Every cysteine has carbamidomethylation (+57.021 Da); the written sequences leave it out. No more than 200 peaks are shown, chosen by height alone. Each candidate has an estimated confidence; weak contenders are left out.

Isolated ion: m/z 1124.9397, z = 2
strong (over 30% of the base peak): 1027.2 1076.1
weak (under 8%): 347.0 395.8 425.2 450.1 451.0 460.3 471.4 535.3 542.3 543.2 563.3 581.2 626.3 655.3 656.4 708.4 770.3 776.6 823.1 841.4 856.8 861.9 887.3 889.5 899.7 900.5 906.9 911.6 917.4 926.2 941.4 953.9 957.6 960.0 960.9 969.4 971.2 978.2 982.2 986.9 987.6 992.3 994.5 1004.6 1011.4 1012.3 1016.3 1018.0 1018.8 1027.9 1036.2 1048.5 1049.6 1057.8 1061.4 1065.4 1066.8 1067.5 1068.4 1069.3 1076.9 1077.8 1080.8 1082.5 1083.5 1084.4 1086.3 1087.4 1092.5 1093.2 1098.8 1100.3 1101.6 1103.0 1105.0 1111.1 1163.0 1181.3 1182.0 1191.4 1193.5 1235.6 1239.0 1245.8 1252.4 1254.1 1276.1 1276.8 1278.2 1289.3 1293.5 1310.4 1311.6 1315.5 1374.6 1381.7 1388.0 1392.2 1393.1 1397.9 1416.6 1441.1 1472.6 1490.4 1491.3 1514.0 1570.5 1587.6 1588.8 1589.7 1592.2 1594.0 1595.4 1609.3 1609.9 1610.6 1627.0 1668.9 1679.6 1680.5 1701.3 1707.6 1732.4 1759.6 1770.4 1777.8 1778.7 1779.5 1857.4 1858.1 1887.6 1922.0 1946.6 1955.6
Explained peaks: 471.4 y4, 542.3 y5, 543.2 y5 iso1, 563.3 b5-H3PO4, 841.4 b7-H3PO4, 978.2 y16 2+, 1076.1 precursor-H3PO4 2+, 1181.3 y10, 1490.4 y13-H3PO4, 1491.3 y13-H3PO4 iso1, 1588.8 y13, 1589.7 y13 iso1, 1778.7 b14, 1779.5 b14 iso1
Proposed peptides:
#1 RHS(ph)SLPT(ph)ES(ph)DEDIAPAQR (0.40)
#2 RHSS(ph)LPT(ph)ES(ph)DEDIAPAQR (0.40)
Localization is not certain.
Measured neutral mass: 2247.865 Da

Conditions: Species of origin: Mus musculus. Sample conditions: run type: fraction series; material: testis; extract: phosphopeptides, SCX-IMAC enrichment; fraction: 10. The proteins were cleaved with trypsin. The mass spectrometer used was LTQ Orbitrap, with CID as the fragmentation method. The fragment scans are low resolution (about ±0.5 m/z).